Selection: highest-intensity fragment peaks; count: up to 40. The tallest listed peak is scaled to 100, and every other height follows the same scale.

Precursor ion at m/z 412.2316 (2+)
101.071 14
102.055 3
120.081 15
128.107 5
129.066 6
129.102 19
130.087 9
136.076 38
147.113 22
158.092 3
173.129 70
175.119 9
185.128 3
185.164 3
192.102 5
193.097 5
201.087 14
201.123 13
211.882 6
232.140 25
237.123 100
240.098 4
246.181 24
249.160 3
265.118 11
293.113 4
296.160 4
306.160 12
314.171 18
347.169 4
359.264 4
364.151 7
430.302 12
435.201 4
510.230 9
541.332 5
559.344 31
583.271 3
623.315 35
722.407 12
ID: TYEAIVK
Certainty: very strong
PTMs: none
Theoretical neutral mass: 822.4487 Da
Precursor mass error: -0.1 ppm
Protein: DNA-directed RNA polymerase subunit beta (rpoB, P37870)
Residues: 1109-1115
Species: Bacillus subtilis
Neutral mass: 822.449 Da
Marked peaks: {"102.055": "immonium E", "129.102": "y1-H2O", "130.087": "y1-NH3", "136.076": "immonium Y", "147.113": "y1", "185.128": "AI internal", "201.087": "EA internal", "237.123": "a2", "246.181": "y2", "265.118": "b2", "293.113": "YE internal", "296.160": "EAI-H2O internal", "314.171": "EAI internal", "359.264": "y3", "364.151": "YEA internal", "430.302": "y4", "541.332": "y5-H2O", "559.344": "y5", "722.407": "y6"}

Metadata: Organism: Bacillus subtilis subsp. subtilis str. 168. The enzyme used for digestion was trypsin. The mass spectrometer used for acquisition was Q Exactive.